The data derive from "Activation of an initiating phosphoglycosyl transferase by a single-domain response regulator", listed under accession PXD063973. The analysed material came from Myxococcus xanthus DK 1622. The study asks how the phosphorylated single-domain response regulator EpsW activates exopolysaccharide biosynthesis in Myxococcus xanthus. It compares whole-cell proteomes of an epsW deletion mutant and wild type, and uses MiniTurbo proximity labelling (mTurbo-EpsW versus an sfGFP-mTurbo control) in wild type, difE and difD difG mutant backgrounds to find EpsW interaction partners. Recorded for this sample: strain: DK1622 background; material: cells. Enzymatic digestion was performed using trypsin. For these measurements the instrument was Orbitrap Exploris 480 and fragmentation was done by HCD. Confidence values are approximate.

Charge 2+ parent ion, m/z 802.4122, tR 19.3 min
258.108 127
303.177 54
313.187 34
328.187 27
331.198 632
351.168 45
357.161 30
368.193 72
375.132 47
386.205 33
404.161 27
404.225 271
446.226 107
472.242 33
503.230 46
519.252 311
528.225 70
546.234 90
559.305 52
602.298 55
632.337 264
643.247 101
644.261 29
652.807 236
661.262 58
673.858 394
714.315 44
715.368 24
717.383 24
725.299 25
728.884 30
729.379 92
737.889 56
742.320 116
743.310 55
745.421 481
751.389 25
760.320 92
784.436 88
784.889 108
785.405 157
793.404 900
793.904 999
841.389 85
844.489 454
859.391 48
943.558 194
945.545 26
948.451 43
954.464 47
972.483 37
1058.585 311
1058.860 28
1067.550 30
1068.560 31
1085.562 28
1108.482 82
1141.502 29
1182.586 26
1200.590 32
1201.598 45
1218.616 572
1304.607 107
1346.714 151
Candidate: EQKC[+57.0215]DVVLIDTAGR
Certainty: possible
Alternative assignments: EQKC[+57.0215]DVVIIDTAGR - possible
These differ only by I and L, which have the same mass.
Peaks accounted for (first sequence):
258.108,b2
303.177,y3
368.193,b3-H2O
375.132,int C[+57.0215]DV
386.205,b3
404.161,int KC[+57.0215]D
404.225,y4
503.230,int KC[+57.0215]DV
519.252,y5
528.225,b4-H2O
546.234,b4
632.337,y6
643.247,b5-H2O
661.262,b5
673.858,y12(2+)
728.884,y13-H2O(2+)
729.379,y13-NH3(2+)
737.889,y13(2+)
742.320,b6-H2O
743.310,b6-NH3
745.421,y7
793.404,precursor-H2O(2+)
793.904,precursor-H2O(2+) M+1
841.389,b7-H2O
844.489,y8
859.391,b7
943.558,y9
954.464,b8-H2O
972.483,b8
1058.585,y10
1067.550,b9-H2O
1068.560,b9-H2O M+1
1085.562,b9
1182.586,b10-H2O
1200.590,b10
1201.598,y11-NH3
1218.616,y11
1346.714,y12